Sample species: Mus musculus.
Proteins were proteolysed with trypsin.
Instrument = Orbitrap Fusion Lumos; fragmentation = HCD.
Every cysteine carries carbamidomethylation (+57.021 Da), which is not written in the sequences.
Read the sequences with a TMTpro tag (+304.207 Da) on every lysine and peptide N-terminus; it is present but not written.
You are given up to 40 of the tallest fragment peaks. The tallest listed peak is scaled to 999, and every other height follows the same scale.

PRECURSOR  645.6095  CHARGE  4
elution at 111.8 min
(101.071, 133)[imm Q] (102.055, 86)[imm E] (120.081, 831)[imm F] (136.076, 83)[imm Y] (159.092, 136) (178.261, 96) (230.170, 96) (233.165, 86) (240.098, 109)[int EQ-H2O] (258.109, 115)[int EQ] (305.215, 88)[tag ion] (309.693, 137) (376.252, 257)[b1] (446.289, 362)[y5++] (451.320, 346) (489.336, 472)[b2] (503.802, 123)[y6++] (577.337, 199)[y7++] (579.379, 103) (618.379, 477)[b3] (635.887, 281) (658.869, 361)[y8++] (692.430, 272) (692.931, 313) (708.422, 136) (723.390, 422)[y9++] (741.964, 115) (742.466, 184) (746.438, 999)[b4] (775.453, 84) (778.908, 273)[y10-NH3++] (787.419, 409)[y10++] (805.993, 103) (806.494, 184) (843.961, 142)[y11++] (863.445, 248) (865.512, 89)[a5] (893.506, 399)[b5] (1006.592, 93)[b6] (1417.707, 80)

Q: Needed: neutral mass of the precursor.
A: Applying (m/z − 1.00728) × 4 yields 2578.409 Da.

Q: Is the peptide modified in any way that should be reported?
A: No reportable modification.

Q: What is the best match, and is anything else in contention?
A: {"ALEQFLQEYFDGNLKR": "99%"}

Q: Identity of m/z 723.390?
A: At m/z 723.390: y9++, corresponding to the last 9 residues (EYFDGNLKR), charge 2+.